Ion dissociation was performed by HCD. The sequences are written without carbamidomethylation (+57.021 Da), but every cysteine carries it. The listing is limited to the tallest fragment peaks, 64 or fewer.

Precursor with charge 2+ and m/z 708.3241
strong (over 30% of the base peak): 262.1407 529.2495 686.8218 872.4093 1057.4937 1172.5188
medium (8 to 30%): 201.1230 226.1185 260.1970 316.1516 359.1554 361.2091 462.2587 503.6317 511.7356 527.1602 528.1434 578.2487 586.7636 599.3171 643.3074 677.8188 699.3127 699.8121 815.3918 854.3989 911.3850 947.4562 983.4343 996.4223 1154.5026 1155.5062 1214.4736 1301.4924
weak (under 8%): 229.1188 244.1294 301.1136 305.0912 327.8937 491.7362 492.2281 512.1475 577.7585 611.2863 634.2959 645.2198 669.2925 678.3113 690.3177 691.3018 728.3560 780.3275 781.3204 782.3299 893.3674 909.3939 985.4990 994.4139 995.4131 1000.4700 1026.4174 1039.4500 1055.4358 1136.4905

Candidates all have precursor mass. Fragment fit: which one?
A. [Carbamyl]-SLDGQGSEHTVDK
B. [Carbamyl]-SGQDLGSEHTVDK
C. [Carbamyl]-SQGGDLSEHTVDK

Choice A, [Carbamyl]-SLDGQGSEHTVDK.

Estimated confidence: almost certain, 99%
Peaks accounted for: 201.1230: int. TV, 226.1185: b2-H2O, 229.1188: int. LD, 244.1294: b2, 262.1407: y2, 301.1136: int. DGQ, 316.1516: int. TVD, 359.1554: b3, 361.2091: y3, 462.2587: y4, 491.7362: y9-H2O^2, 492.2281: y9-NH3^2, 529.2495: y10^2, 577.7585: b11^2, 578.2487: y11-NH3^2, 586.7636: y11^2, 599.3171: y5, 634.2959: y12-H2O^2, 643.3074: y12^2, 699.3127: prec-H2O^2, 699.8121: prec-NH3^2, 728.3560: y6, 815.3918: y7, 854.3989: y8-H2O, 872.4093: y8, 983.4343: y9-NH3, 1000.4700: y9, 1055.4358: b10, 1057.4937: y10, 1136.4905: b11-H2O, 1154.5026: b11, 1155.5062: y11-NH3, 1172.5188: y11